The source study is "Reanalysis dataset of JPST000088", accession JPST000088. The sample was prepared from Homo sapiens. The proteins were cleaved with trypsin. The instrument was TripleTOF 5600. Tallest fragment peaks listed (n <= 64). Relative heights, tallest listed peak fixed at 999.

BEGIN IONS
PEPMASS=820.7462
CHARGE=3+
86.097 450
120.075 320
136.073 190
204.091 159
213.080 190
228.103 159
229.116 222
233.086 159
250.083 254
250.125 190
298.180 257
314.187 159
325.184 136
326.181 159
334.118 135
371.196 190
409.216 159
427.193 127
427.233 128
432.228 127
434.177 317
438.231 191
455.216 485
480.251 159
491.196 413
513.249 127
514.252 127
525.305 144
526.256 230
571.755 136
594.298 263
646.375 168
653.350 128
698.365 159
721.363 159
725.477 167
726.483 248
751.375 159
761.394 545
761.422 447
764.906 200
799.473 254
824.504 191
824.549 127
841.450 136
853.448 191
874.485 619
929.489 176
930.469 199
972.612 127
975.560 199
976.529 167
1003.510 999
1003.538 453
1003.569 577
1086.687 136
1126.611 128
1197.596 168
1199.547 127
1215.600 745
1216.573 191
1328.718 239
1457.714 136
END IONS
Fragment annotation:
y2 +C[+57.0215]A 250.08
y4 +PS 434.18
y5 +G 491.20
b3 +RFQ 432.23
b5 +TI 646.38
b6 +D 761.39
b7 +I 874.49
b8 +E 1003.51
b10 +PD 1215.60
b12 +IE 1457.71
b10-H2O 1197.60
internal DIEP 455.22
immonium L/I 86.10
Call: RFQTIDIEPDIEALLSQGPSC[+57.0215]A
Confidence in the match: strong
Mods: carbamidomethylation on C21
Elemental formula: C106H170N28O37S
Monoisotopic mass: 2459.2002 Da
Precursor mass error: +6.7 ppm
Explained intensity: 36%
Observed mass: 2459.217 Da